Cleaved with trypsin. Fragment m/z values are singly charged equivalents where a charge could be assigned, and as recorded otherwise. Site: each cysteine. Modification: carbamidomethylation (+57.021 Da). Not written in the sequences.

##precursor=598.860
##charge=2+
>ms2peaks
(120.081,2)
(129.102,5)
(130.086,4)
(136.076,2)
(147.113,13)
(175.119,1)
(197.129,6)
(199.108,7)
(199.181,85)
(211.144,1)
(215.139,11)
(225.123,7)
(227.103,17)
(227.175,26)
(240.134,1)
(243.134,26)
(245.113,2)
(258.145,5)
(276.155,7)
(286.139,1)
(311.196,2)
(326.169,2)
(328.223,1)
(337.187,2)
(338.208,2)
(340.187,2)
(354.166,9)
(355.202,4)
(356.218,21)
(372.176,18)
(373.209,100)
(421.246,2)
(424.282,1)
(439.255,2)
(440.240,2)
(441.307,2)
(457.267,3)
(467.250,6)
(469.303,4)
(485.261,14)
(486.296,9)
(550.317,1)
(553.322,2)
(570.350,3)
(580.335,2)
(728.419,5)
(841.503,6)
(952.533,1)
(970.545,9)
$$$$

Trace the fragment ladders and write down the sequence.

Since the precursor at m/z 598.860 has charge 2+, its neutral mass is 1195.705 Da.

y ions, from the C-terminus, starting at water plus a proton (19.018):
y1 147.113: +128.095 = K
y2 276.155: +129.042 = E
y3 373.209: +97.054 = P
y4 486.296: +113.087 = L/I
y6 728.419: +242.123 = a gap, perhaps E + L/I, or K + N
y7 841.503: +113.084 = L/I
y8 970.545: +129.042 = E
What is left from the last y ion to MH+: 226.17 = perhaps L/I + L/I

b series | from N-terminus | start H+ (1.007):
b2 227.175: +226.168 = perhaps L/I + L/I
b3 356.218: +129.043 = E
b4 469.303: +113.085 = L/I

That gives <gap 226.168>EL<gap 242.123>LPEK; these steps do not settle the rest. Read L as L or I.

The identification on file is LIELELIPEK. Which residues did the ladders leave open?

Gap 226.168 -> LI (226.168)
Gap 242.123 -> EL (242.127)
The whole peptide comes to 1195.706 Da, against 1195.705 measured.

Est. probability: 99%
Fragment assignments:
y3: 373.209
a2: 199.181
b2: 227.175
internal IE: 243.134
b3: 356.218
internal ELE: 372.176
internal PE: 227.103
internal IELE: 485.261
y1: 147.113
internal IE-CO: 215.139
y8: 970.545
internal ELE-H2O: 354.166
y4: 486.296
y2: 276.155
internal PE-CO: 199.108
internal IE-H2O: 225.123
y7: 841.503
y6: 728.419
y2-H2O: 258.145
y1-H2O: 129.102
y1-NH3: 130.086
y3-H2O: 355.202
b4: 469.303
b3-H2O: 338.208
a4: 441.307
internal IPE: 340.187
b5-H2O: 580.335
y8-H2O: 952.533
internal IP: 211.144
a3: 328.223